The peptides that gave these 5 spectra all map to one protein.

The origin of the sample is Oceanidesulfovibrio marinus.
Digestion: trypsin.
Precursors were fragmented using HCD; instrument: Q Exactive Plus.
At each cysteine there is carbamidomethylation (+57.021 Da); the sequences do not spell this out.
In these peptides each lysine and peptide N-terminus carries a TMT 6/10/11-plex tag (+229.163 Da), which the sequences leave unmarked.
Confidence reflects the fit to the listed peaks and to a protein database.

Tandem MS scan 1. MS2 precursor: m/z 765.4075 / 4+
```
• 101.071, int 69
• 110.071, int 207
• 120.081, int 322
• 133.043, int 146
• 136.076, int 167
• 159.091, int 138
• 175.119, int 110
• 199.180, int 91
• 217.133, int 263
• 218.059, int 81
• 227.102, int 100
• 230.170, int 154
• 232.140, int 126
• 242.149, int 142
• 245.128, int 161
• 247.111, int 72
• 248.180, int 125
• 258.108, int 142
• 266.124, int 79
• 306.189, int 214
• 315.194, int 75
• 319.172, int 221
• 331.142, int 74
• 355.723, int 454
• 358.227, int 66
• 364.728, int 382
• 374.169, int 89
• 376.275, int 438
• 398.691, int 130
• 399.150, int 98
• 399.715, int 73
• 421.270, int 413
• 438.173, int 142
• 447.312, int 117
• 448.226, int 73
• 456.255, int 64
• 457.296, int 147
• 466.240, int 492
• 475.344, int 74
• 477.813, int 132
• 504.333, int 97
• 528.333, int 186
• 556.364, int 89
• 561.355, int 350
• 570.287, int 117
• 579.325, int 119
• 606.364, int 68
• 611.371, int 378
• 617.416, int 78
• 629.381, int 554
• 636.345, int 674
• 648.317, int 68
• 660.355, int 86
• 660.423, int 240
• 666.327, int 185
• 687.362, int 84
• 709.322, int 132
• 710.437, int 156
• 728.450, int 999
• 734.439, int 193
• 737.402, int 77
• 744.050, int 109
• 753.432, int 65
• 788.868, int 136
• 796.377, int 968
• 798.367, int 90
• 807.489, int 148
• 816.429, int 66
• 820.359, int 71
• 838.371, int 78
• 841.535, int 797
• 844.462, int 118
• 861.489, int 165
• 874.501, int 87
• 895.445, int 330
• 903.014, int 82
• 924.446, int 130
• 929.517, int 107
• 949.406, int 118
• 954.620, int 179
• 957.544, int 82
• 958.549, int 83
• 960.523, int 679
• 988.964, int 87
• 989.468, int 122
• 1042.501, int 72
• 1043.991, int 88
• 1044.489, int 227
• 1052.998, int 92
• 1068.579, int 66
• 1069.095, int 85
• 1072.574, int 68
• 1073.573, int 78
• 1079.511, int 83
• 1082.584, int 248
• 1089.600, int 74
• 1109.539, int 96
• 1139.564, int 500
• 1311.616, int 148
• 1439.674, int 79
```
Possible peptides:
1. GAVATVLIQEGTLHQGDPFVCGLFSGR (confidence 0.99)
Peak annotations:
ion	m/z
Imm-Q	101.071
Imm-H	110.071
Imm-F	120.081
Imm-C(cam)	133.043
y1	175.119
internal-PF-CO	217.133
internal-CG	218.059
cleaved tag	230.170
y2	232.140
internal-IQ	242.149
internal-PF	245.128
internal-QE	258.108
internal-HQ	266.124
y3	319.172
internal-CGL	331.142
b2	358.227
y7++	398.691
internal-HQGD	438.173
y8++	448.226
b3	457.296
y4	466.240
b4	528.333
y10++	570.287
y5	579.325
b5-H2O	611.371
b5	629.381
y6	636.345
b6-H2O	710.437
b6	728.450
y14++	788.868
y7	796.377
b7	841.535
b15++	874.501
y8	895.445
b16++	903.014
y17++	924.446
b8	954.620
b17++	960.523
y18++	988.964
y18++ isotope	989.468
y19-H2O++	1043.991
y19-NH3++	1044.489
y19++	1052.998
b19-H2O++	1073.573
b19++	1082.584
y20++	1109.539
y10	1139.564
y12	1311.616
y13	1439.674

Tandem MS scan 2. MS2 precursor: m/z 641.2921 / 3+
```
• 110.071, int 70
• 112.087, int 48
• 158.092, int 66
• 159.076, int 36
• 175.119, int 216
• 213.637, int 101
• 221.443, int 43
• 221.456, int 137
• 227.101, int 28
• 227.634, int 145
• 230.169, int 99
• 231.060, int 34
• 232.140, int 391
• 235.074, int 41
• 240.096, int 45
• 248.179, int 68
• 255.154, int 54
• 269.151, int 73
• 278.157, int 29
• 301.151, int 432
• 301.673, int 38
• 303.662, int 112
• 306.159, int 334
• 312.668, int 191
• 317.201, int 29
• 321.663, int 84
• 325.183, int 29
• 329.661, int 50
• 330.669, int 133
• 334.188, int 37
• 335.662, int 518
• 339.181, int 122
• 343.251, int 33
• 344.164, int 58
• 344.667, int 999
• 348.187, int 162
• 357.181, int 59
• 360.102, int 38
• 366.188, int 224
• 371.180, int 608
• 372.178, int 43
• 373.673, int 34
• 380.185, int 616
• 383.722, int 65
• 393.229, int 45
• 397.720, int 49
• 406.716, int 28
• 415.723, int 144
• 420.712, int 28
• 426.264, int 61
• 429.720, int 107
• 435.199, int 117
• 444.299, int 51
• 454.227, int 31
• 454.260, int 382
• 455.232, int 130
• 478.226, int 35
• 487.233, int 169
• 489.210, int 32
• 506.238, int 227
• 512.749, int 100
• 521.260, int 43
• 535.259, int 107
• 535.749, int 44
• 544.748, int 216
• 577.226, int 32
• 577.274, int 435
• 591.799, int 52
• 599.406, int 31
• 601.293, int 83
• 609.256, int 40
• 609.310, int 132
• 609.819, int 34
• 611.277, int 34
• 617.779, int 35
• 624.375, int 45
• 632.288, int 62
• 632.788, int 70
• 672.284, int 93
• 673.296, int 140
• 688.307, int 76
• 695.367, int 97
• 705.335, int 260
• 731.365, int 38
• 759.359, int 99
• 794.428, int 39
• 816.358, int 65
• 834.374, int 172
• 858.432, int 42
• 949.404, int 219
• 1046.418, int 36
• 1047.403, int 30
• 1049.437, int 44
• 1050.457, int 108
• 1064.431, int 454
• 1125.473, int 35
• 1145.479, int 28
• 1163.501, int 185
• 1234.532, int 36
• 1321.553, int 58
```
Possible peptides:
1. SHM[Oxidation]SAVDDEQAAEMR (confidence 0.99)
Peak annotations:
ion	m/z
Imm-H	110.071
Imm-R-NH3	112.087
y1-NH3	158.092
internal-SA	159.076
y1	175.119
b2++	227.634
cleaved tag	230.169
internal-DD	231.060
internal-M[Oxidation]S	235.074
b3++	301.151
y2	306.159
b1	317.201
b4-H2O++	335.662
y6-H2O++	344.164
b4++	344.667
internal-DDE	360.102
b5-H2O++	371.180
b5++	380.185
b6-H2O++	420.712
a2	426.264
b6++	429.720
y3	435.199
b2	454.260
b7-H2O++	478.226
b7++	487.233
y4-NH3	489.210
y4	506.238
b8++	544.748
y5	577.274
b3	601.293
y11-NH3++	609.256
b10++	673.296
y6-NH3	688.307
b5-CH4SO	695.367
y6	705.335
a5	731.365
b5	759.359
y7-H2O	816.358
y7	834.374
b6	858.432
y8	949.404
y9-H2O	1046.418
y9-NH3	1047.403
y9	1064.431
y10-H2O	1145.479
y10	1163.501
y11	1234.532

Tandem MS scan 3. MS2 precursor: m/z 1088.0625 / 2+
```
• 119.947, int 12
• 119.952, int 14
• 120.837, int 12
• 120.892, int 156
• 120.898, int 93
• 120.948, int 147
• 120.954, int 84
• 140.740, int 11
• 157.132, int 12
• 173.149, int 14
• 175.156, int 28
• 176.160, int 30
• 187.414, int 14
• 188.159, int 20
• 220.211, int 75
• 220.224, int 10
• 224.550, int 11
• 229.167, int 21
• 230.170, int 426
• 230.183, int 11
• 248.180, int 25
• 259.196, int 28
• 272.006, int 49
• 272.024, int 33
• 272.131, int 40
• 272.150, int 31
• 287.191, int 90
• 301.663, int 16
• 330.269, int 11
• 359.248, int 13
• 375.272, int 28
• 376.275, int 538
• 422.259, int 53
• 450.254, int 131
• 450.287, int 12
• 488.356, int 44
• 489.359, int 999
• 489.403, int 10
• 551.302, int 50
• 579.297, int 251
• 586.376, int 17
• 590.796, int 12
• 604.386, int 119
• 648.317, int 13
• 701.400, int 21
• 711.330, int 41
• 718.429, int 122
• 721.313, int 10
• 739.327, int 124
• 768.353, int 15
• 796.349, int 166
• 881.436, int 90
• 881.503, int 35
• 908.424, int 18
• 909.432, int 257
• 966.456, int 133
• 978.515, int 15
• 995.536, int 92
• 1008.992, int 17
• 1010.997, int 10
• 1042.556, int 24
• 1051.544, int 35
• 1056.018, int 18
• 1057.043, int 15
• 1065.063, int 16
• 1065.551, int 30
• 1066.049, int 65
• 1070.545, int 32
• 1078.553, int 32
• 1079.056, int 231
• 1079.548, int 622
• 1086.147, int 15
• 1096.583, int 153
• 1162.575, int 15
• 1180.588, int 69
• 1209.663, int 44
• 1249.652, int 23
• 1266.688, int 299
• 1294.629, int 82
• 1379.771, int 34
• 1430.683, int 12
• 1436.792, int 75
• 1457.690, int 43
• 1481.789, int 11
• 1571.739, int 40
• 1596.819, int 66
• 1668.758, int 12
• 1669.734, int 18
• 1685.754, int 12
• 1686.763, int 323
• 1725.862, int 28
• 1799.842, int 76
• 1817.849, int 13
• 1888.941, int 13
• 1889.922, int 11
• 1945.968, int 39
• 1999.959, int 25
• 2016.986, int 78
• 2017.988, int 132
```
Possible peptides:
1. GYECGIGLTNYNDIK (confidence 0.99)
Peak annotations:
ion	m/z
cleaved tag	230.170
a1	259.196
b1	287.191
y1-NH3	359.248
y1	376.275
a2	422.259
b2	450.254
y2	489.359
a3	551.302
b3	579.297
y3-H2O	586.376
y3	604.386
y4-NH3	701.400
a4	711.330
y4	718.429
b4-H2O	721.313
b4	739.327
a5	768.353
b5	796.349
a6	881.436
b6	909.432
b7	966.456
y6-NH3	978.515
y6	995.536
precursor-H2O++	1079.056
y7	1096.583
b9-H2O	1162.575
b9	1180.588
y8	1209.663
y9-NH3	1249.652
y9	1266.688
b10	1294.629
y10	1379.771
y11	1436.792
b11	1457.690
b12	1571.739
y12	1596.819
b13-H2O	1668.758
b13-NH3	1669.734
b13	1686.763
y13	1725.862
b14	1799.842
y14	1888.941

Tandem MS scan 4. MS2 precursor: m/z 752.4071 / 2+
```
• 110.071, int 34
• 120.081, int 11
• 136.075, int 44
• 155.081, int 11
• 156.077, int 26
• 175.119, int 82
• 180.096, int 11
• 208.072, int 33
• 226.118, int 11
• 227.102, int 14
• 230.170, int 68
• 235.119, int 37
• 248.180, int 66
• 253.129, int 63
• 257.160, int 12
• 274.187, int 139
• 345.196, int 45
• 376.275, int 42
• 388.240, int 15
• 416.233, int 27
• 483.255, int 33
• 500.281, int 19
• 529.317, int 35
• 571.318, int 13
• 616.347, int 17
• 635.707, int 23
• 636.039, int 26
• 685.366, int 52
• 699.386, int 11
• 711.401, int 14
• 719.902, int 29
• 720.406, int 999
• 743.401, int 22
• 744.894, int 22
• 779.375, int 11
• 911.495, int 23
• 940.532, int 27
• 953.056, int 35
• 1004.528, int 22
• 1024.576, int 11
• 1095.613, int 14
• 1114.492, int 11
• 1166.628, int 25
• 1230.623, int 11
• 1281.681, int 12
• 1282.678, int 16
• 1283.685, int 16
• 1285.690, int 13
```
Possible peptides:
1. DALSGM[Oxidation]LAPEVR (confidence 0.99)
Peak annotations:
ion	m/z
y1	175.119
cleaved tag	230.170
y2-NH3	257.160
y2	274.187
b1	345.196
a2	388.240
b2	416.233
y4-NH3	483.255
y4	500.281
b3	529.317
y5	571.318
b4	616.347
precursor-CH4SO++	720.406
precursor-H2O++	743.401
y9-CH4SO	911.495
b8-CH4SO	940.532
b8	1004.528
y10-CH4SO	1024.576
y11-CH4SO	1095.613
b10-CH4SO	1166.628
b10	1230.623

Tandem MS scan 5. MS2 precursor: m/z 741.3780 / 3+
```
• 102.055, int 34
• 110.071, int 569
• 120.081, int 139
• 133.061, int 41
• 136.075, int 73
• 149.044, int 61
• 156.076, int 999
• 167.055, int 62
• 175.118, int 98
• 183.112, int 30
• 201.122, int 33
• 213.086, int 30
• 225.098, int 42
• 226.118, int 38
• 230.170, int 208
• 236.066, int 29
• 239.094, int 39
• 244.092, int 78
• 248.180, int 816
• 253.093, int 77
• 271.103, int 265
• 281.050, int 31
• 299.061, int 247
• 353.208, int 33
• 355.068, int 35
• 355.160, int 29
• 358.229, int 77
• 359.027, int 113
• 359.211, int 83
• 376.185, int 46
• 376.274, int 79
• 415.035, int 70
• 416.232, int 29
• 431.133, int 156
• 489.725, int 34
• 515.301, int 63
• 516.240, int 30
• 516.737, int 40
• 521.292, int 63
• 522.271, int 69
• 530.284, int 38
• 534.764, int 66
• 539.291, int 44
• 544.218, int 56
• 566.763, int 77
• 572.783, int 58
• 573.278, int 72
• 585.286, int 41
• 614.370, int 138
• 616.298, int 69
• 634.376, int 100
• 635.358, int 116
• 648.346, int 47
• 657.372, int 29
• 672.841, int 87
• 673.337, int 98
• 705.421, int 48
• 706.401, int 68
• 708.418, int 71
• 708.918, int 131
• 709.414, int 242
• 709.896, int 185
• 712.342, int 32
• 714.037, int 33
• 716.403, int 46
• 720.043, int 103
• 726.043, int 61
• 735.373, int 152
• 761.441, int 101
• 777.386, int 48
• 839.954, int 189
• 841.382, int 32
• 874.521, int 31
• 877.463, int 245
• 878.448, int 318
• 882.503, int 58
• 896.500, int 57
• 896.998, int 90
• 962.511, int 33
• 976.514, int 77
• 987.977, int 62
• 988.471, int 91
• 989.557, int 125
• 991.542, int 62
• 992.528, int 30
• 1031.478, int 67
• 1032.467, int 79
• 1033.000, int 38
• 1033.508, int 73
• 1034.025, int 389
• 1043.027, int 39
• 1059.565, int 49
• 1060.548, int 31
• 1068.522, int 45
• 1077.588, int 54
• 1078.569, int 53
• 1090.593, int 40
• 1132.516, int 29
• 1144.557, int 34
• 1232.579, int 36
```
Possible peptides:
1. GEVVFLDTPGHEAFTAM[Oxidation]R (confidence 0.99)
Peak annotations:
ion	m/z
Imm-E	102.055
Imm-H	110.071
Imm-F	120.081
y1	175.118
cleaved tag	230.170
b2	416.232
y8++	489.725
b3	515.301
y10-CH4SO++	534.764
y10++	566.763
b4	614.370
y6-CH4SO	648.346
y6	712.342
precursor-CH4SO+++	720.043
precursor-H2O+++	735.373
b5	761.441
y7-CH4SO	777.386
y7	841.382
b6	874.521
b7	989.557
y10-CH4SO	1068.522
b8	1090.593
y10	1132.516

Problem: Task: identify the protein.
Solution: Translation initiation factor IF-2 (infB, A0A6P1ZGM7).

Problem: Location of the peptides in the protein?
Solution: SHMSAVDDEQAAEMR (32-46), GEVVFLDTPGHEAFTAMR (524-541), GAVATVLIQEGTLHQGDPFVCGLFSGR (665-691), DALSGMLAPEVR (866-877), GYECGIGLTNYNDIK (944-958).

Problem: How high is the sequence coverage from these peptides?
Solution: Coverage: 87 of 976 residues, 9%.